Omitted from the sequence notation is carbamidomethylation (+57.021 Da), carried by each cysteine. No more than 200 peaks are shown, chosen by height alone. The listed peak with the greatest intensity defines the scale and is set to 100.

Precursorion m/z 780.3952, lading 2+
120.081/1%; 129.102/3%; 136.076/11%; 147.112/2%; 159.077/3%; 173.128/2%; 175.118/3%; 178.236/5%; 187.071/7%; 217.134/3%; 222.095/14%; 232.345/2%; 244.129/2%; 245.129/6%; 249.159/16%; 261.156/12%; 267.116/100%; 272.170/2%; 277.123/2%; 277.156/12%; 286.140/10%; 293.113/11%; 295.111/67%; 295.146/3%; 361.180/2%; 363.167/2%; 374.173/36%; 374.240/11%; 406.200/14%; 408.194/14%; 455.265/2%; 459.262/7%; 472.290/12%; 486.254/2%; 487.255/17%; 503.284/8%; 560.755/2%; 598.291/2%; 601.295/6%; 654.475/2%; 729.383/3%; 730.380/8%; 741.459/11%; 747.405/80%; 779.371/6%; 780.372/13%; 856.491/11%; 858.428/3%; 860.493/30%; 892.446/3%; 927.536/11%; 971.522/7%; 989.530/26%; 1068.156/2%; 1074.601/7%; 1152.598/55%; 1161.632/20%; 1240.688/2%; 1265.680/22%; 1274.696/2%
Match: MYIYELPFEINK [firm, 99%]
PTMs: none
Elemental formula: C75H110N14O20S
Intensity explained: 77%
Measured neutral mass: 1558.776 Da
Assigned peaks:
120.08 immonium F
129.10 y1-H2O
136.08 immonium Y
147.11 y1
217.13 internal-PF-CO
244.13 y2-NH3
245.13 internal-PF
249.16 internal-YI-CO
261.16 y2
267.12 a2
277.16 internal-YI
293.11 internal-YE
295.11 b2
374.17 internal-PFE
374.24 y3
406.20 internal-IYE
408.19 b3
486.25 y4-NH3
487.26 internal-ELPF
503.28 y4
601.30 internal-PFEIN
730.38 y6-NH3
747.41 y6
860.49 y7
971.52 y8-H2O
989.53 y8
1152.60 y9
1265.68 y10

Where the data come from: The study's record names Spodoptera frugiperda and Trichoplusia ni. Sample details: strain: High Five; material: cells; extract: tryptic peptides, high pH reversed-phase prefractionated; method: MaxQuant Andromeda peak list, HCD FTMS. The proteins underwent trypsin digestion. Multiply charged fragments may be listed at their singly charged m/z, since the data were charge-deconvoluted.